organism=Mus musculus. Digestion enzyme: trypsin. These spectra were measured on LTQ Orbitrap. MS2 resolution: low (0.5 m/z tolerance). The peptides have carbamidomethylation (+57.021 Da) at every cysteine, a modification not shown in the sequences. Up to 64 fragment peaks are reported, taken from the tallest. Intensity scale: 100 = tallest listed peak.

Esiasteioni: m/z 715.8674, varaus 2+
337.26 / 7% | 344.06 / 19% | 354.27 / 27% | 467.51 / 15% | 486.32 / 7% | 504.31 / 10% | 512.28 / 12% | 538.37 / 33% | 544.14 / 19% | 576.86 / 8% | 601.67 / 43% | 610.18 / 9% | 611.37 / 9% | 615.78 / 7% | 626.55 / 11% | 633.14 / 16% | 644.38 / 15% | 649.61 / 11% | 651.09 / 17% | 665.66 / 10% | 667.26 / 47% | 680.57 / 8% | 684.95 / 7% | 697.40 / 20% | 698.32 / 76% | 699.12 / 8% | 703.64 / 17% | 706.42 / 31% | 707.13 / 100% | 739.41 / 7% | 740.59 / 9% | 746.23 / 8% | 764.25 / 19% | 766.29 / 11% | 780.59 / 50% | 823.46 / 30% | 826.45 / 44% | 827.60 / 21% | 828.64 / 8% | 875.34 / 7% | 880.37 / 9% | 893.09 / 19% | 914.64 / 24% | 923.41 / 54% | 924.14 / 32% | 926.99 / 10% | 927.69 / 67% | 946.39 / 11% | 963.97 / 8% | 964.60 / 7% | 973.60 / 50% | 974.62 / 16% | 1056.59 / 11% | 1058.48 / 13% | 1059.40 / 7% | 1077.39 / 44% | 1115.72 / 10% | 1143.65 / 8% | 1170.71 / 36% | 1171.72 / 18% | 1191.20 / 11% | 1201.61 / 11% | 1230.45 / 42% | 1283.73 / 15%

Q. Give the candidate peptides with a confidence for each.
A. {"VTDGMFLEALNSK[Label:13C(6)]": 0.99}

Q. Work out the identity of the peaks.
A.
ion	m/z
y3 +NSK[Label:13C(6)]	354.27
y5 +AL	538.37
y6 +E	667.26
y7 +L	780.59
y8 +F	927.69
y9 +M	1058.48
y10 +G	1115.72
y11 +D	1230.45
y11^2	615.78
b5	504.31
b6 +F	651.09
b7 +L	764.25
b10 +EAL	1077.39
y3-NH3	337.26
b5-H2O	486.32
b6-H2O	633.14
b7-H2O	746.23
b8-H2O	875.34
b9-H2O	946.39
prec-H2O^2	707.13

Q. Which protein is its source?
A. Unconventional myosin-Id (Myo1d, Q5SYD0), residues 466 to 478.

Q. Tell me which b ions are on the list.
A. b5, b6, b7 and b10.

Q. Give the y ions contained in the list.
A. y3, y5, y6, y7, y8, y9, y10 and y11.

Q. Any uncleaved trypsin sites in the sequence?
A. The peptide contains none.